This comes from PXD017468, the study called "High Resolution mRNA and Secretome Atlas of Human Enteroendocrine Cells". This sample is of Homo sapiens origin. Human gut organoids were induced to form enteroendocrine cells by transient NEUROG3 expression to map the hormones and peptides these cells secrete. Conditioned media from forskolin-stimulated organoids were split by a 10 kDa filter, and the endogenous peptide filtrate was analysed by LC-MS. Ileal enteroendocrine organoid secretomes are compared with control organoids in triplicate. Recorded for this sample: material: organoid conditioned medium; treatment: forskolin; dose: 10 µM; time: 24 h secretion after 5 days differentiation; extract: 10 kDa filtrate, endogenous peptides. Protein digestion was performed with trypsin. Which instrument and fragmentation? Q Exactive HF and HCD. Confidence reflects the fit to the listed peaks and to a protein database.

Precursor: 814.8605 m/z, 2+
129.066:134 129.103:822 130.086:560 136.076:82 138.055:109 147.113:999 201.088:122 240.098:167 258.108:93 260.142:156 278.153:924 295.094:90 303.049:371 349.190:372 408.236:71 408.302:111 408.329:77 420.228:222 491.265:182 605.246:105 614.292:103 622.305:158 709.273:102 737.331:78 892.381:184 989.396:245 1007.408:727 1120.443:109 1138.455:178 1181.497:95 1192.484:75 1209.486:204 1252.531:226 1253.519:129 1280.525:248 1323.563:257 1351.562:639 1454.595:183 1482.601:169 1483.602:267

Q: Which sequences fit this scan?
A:
* EQAERYDDMAAAMK, 99%

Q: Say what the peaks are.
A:
m/z 147.11: y_1
m/z 278.15: y_2
m/z 349.19: y_3
m/z 420.23: y_4
m/z 491.27: y_5
m/z 622.31: y_6
m/z 737.33: y_7
m/z 258.11: b_2
m/z 614.29: b_5
m/z 892.38: b_7
m/z 1007.41: b_8
m/z 1138.46: b_9
m/z 1209.49: b_10
m/z 605.25: b_10(2+)
m/z 1280.53: b_11
m/z 1351.56: b_12
m/z 1482.60: b_13
m/z 129.10: y_1-H2O
m/z 130.09: y_1-NH3
m/z 260.14: y_2-H2O
m/z 240.10: b_2-H2O
m/z 989.40: b_8-H2O
m/z 1120.44: b_9-H2O
m/z 1181.50: a_10
m/z 1252.53: a_11
m/z 1323.56: a_12
m/z 201.09: internal-AE
m/z 136.08: imm Y
m/z 1483.60: b_13 13C

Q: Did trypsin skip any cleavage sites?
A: Yes; the enzyme missed 1, after R5.

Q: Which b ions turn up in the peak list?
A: b2, b5, b7, b8, b9, b10, b11, b12 and b13.

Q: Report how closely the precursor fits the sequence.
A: Against the calculated m/z of 814.8558, the error is +5.8 ppm.

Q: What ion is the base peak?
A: m/z 147.113 is identified as y_1, representing the last residue (K), charge 1+.